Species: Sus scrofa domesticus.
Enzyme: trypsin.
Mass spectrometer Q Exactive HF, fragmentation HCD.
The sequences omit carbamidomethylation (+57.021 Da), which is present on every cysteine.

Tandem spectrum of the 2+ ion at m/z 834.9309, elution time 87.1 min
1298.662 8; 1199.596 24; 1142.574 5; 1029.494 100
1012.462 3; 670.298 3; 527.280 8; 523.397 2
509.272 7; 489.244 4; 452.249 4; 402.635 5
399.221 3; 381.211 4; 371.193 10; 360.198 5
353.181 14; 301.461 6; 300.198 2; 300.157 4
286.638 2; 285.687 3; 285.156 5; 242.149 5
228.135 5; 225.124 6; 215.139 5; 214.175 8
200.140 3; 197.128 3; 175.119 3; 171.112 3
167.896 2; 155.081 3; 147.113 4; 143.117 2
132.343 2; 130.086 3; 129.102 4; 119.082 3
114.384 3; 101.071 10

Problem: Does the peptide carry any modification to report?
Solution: No reportable modification.

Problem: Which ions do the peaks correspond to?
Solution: y1 +R = 175.12; y3 +GQ = 360.20; y4 +E = 489.24; y9 = 1029.49; y10 +I = 1142.57; y11 +G = 1199.60; y12 +V = 1298.66; b3 +ELQ = 371.19; b5 +VG = 527.28; y9-NH3 = 1012.46; b2-H2O = 225.12; b3-H2O = 353.18; b4-H2O = 452.25; b5-H2O = 509.27; a2 = 215.14; int GI-CO = 143.12; int GI = 171.11; int PV = 197.13; int QV-CO = 200.14; int QV = 228.14; int LQ = 242.15; int QVG = 285.16; int PVTNEE = 670.30; imm Q = 101.07

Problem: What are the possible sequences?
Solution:
* ELQVGIPVTNEEGQR 99%

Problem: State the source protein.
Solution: Sideroflexin-3 (SFXN3, A0A8D0TP21), residues 286 to 300 (other genes whose proteins hold it: 1).